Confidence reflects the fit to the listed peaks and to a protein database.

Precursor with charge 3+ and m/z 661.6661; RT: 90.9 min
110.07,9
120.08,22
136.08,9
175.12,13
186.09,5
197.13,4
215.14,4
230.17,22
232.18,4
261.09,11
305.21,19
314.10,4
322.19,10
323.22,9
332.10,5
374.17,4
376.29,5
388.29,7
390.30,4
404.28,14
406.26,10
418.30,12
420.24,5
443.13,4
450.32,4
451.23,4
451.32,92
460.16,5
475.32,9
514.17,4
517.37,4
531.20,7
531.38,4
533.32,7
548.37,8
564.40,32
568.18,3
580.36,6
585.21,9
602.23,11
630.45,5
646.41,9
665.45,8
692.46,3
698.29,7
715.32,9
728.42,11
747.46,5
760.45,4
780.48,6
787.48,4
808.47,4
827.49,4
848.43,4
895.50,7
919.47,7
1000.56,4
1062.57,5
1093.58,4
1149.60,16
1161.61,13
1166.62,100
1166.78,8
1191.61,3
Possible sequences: {"C[Carbamidomethyl]GNQAAIMELDDTLK[TMTpro]": "very high, 99%"}
Modified residues: carbamidomethylation on C1 and a TMTpro tag on K15 | Formula: C76[13C]7H140N20[15N]2O29S2 | Calculated monoisotopic mass: 1981.9774 Da | Bonds covered: 10 of 14 | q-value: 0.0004 | Neutral mass: 1981.976 Da | Order not shown by the fragments: C1-N3, M8-L10
Peak labels:
  305.21 whole tag
  332.10 b3
  374.17 internal-IME
  443.13 b4-NH3
  451.32 y1
  460.16 b4
  514.17 b5-NH3
  531.20 b5
  564.40 y2
  585.21 b6-NH3
  602.23 b6
  665.45 y3
  698.29 b7-NH3
  715.32 b7
  780.48 y4
  895.50 y5

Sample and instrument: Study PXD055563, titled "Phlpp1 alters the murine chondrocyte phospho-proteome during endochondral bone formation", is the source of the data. Taxon: Mus musculus. Peptides were produced with trypsin as the protease. Instrument of acquisition: Orbitrap Fusion Lumos.